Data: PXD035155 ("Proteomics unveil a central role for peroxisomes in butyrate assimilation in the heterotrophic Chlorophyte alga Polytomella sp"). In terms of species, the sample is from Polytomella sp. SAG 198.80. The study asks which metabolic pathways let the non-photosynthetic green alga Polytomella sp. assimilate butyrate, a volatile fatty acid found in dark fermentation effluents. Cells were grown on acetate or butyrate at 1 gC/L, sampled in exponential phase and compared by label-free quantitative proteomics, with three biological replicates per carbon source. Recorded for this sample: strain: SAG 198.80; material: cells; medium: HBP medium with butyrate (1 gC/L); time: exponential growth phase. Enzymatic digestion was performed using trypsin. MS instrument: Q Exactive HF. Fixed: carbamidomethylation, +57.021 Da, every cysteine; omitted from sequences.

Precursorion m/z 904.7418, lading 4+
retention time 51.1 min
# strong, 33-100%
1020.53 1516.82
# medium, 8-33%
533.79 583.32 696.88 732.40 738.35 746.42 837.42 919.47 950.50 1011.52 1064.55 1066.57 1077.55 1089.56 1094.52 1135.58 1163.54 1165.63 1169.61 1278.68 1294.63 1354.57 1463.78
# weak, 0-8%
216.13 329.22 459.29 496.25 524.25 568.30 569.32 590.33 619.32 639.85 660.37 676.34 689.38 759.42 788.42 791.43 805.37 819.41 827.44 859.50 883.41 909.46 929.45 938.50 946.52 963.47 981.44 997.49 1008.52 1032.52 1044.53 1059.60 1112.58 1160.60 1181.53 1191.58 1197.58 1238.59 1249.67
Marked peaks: b2 (216.13), b3 (329.22), y4 (459.29), int PTSTH (524.25), b9++ (533.79), b10++ (583.32), y5 (590.33), b11++ (639.85), b12++ (696.88), b13++ (732.40), int PEHVFQ (738.35), y7 (746.42), b7 (791.43), y15++ (827.44), y8 (859.50), b8 (938.50), y9 (946.52), y19-H2O++ (1011.52), y19++ (1020.53), b9 (1066.57), y21++ (1112.58), y22-H2O++ (1160.60), b10 (1165.63), y22++ (1169.61), b13 (1463.78), y14 (1516.82)
Assignment: SKIPEHVFQVINALPTSTHPMTQLSIGVMALQK (firm)
Mods: none | Molecular formula: C162H267N43O46S2 | Precursor error: +1.8 ppm | Matched intensity: 61% | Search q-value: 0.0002 | Protein: Citrate synthase (PPAR00522_LOCUS15355, A0A6U0X887) | Precursor neutral mass: 3614.938 Da